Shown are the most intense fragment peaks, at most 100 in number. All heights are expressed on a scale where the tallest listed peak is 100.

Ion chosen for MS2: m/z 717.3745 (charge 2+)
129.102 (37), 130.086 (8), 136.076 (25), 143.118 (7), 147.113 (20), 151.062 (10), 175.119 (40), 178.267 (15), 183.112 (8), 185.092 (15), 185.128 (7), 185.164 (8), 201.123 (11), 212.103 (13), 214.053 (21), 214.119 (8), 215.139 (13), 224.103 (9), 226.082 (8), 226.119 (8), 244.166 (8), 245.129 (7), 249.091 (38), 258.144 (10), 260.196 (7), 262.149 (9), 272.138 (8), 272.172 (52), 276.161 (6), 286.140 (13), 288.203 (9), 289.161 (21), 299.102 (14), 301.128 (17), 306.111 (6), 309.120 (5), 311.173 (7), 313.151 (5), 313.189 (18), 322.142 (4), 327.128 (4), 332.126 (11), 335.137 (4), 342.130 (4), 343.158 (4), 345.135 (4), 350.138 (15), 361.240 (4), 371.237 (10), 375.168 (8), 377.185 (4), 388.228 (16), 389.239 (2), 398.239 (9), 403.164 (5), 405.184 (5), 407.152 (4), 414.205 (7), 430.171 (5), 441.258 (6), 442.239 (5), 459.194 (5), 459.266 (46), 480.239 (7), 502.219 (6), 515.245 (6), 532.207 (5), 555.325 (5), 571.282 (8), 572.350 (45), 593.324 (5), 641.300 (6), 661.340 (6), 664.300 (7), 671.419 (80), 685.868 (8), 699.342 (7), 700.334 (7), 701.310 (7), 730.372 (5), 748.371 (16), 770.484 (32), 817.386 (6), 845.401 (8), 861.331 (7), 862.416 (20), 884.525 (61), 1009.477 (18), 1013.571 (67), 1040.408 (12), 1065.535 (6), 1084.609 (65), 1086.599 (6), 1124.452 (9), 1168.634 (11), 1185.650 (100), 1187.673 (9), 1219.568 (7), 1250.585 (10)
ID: TM[Oxidation]TAENVVIAVGGR
Confidence: high
Chemical formula: C59H104N18O21S
Monoisotopic mass: 1432.7344 Da
Error: +0.0 ppm
Intensity explained: 51%
Bond coverage: 11 of 13
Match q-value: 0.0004
Order not fixed by the main ion series: T1-M2
Peak labels: 175.119 y1 | 185.092 b2-CH4SO | 185.128 internal IA | 214.119 internal NV | 249.091 b2 | 272.138 y3-NH3 | 286.140 b3-CH4SO | 289.161 y3 | 322.142 a3 | 332.126 b3-H2O | 343.158 internal ENV | 350.138 b3 | 388.228 y4 | 403.164 b4-H2O | 442.239 y5-NH3 | 459.266 y5 | 532.207 b5-H2O | 555.325 y6-NH3 | 572.350 y6 | 593.324 y12++ | 671.419 y7 | 770.484 y8 | 884.525 y9 | 1013.571 y10 | 1084.609 y11 | 1168.634 y12-NH3 | 1185.650 y12

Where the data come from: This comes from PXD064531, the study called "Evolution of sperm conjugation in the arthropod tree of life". Experimental condition: organism: Cuerna striata; material: spermatostyles (pooled from several males); extract: SDS-PAGE gel slice, in-gel tryptic digest; fraction: gel slice 3. The proteins were cleaved with trypsin. Acquired on Orbitrap Fusion Lumos.